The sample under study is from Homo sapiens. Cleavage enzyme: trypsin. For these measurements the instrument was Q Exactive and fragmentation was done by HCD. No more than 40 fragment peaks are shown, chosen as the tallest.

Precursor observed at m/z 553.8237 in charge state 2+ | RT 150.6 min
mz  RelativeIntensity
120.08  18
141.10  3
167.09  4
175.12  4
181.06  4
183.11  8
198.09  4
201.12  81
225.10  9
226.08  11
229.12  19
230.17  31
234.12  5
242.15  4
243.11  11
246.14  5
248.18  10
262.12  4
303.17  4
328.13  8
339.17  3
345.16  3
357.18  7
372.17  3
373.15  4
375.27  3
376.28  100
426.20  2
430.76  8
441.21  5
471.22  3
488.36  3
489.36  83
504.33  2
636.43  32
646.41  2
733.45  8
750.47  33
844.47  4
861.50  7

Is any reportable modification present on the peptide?
Yes, the peptide is modified: a TMT 6/10/11-plex tag on K7.

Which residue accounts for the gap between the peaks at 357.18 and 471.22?
The difference is 114.04, which corresponds to asparagine (N), residue mass 114.04.

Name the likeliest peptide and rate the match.
DLQNFLK(tmt) [98%]

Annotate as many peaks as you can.
y1 376.28
y2 489.36
a2 201.12
y4 750.47
y3 636.43
intact tag 230.17
b2 229.12
imm(F) 120.08
internal-QN 243.11
y4-NH3 733.45
y5-NH3 861.50
b3 357.18
internal-NF-CO 234.12
internal-LQ 242.15
internal-NF 262.12
b3-H2O 339.17
b4 471.22

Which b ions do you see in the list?
b2, b3 and b4.

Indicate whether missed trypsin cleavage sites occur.
Missed cleavages: none.

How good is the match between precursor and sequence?
With a calculated m/z of 553.8240, the error comes to -0.5 ppm.